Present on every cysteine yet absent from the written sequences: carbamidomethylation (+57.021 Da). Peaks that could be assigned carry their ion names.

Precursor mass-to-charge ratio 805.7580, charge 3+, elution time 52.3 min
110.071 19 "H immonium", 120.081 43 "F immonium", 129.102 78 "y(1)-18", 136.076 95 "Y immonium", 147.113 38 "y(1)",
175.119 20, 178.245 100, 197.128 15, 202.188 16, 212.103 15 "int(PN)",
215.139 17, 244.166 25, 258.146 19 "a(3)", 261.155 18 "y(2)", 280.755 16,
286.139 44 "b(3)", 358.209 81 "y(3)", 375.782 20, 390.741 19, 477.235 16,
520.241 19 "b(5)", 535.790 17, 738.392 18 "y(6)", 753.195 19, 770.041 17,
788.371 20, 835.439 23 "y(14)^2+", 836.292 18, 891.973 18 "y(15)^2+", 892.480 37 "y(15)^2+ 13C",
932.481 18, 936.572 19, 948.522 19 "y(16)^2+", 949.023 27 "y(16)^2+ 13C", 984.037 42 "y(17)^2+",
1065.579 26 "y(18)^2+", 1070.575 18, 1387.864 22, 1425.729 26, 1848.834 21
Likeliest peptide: DGLYALISDVLFVRDHKDPNK
Conf.: 90%
Lower-ranked matches: none found
Modifications: none
Molecular formula: C109H171N29O33
Precursor mass error: -3.0 ppm
Matched intensity: 59%
Bond coverage: 9 of 20
Precursor neutral mass: 2414.252 Da

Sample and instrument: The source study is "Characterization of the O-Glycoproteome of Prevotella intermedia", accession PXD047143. Organism: Prevotella intermedia ATCC 25611 = DSM 20706. Experimental condition: strain: ATCC 25611. For digestion, trypsin was used. The instrument used was Orbitrap Fusion Lumos.